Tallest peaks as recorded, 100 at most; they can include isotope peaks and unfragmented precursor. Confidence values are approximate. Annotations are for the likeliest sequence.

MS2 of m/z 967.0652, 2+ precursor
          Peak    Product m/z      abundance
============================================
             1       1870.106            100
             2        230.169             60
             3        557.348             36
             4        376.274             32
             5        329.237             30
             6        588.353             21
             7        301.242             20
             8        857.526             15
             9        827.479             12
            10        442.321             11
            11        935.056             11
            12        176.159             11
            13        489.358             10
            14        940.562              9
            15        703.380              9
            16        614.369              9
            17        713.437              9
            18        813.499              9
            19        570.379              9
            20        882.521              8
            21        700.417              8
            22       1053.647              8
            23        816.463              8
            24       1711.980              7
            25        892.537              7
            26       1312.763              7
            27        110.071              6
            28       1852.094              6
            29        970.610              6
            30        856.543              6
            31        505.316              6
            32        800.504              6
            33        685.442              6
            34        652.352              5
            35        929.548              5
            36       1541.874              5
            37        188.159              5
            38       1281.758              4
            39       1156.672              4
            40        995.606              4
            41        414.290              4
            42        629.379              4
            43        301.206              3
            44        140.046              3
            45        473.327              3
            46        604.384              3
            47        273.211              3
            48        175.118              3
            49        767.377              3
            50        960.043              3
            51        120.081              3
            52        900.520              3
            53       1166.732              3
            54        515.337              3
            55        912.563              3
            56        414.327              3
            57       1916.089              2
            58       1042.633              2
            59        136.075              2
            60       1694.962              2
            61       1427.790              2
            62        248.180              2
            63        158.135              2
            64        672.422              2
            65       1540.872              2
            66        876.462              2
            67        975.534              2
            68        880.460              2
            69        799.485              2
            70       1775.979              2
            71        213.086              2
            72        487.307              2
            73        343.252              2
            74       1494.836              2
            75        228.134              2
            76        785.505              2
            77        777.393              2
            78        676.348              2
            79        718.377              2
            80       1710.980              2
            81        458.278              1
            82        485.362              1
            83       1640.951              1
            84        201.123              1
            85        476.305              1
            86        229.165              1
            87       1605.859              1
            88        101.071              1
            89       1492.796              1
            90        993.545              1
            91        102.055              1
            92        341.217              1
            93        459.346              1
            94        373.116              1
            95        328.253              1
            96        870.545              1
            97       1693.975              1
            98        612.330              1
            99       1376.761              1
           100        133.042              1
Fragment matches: 376.274 y1, 505.316 y2, 652.352 y3, 767.377 y4, 880.460 y5, 993.545 y6, 1376.761 y10, 329.237 b1, 442.321 b2, 557.348 b3, 614.369 b4, 713.437 b5, 827.479 b6, 940.562 b7, 1053.647 b8, 1166.732 b9, 1281.758 b10, 487.307 y2-H2O, 588.353 y3-CH4SO, 703.380 y4-CH4SO, 816.463 y5-CH4SO, 929.548 y6-CH4SO, 975.534 y6-H2O, 1042.633 y7-CH4SO, 1156.672 y8-CH4SO, 1312.763 y10-CH4SO, 1427.790 y11-CH4SO, 1540.872 y12-CH4SO, 301.242 a1, 414.327 a2, 685.442 a5, 799.485 a6, 912.563 a7, 935.056 prec-CH4SO++, 341.217 internal NLL, 102.055 immonium E, 230.169 whole tag
Peptide matches:
* (tmt)-VIDGVNLLIDM(ox)EK(tmt) [0.90]
Chemical formula: C80[13C]8H151N17[15N]2O26S
Monoisotopic mass: 1932.1007 Da
Precursor error: +7.8 ppm
Explained intensity: 52%
Bond coverage: 12 of 12
Organism: Nematostella vectensis
Neutral mass: 1932.116 Da
Order taken from the database: none

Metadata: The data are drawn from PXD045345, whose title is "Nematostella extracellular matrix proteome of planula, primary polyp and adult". Taxonomy: Nematostella vectensis. Recorded for this sample: material: decellularized mesoglea (extracellular matrix). Digestion: trypsin. MS/MS acquired on Q Exactive.